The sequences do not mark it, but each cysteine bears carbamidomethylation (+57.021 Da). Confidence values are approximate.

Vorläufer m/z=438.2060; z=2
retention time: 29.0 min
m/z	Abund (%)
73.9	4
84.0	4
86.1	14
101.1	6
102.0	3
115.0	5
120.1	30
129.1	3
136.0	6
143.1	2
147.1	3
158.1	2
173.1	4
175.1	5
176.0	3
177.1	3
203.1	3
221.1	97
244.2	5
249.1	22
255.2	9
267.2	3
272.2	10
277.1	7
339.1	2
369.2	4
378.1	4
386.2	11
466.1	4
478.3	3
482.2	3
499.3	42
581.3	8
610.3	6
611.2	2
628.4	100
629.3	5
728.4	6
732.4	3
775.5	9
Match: AASM[Oxidation]NHTK (high, 85%)
Molecular formula: C34H58N12O13S
Mass error: +0.9 ppm
Matched intensity: 35%
Bonds covered: 4 of 7
Source protein: Protein sel-1 homolog 1 (SEL1L, Q9UBV2)
Protein's organism: Homo sapiens
Observed mass: 874.397 Da
Residues whose order the peaks leave open: S3-M4, N5-H6
Explained peaks: 115.0 is a2, 129.1 is y1-H2O, 143.1 is b2, 147.1 is y1, 482.2 is y4-NH3, 499.3 is y4, 610.3 is b6-H2O, 628.4 is b6

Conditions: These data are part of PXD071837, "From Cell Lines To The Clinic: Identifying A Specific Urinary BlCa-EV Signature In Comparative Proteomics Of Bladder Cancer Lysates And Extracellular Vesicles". The material is from Homo sapiens. Proteins were cut into peptides with trypsin. Spectra from Orbitrap Eclipse, fragmentation method HCD. Fragment masses are of low resolution, good to about 0.5 m/z.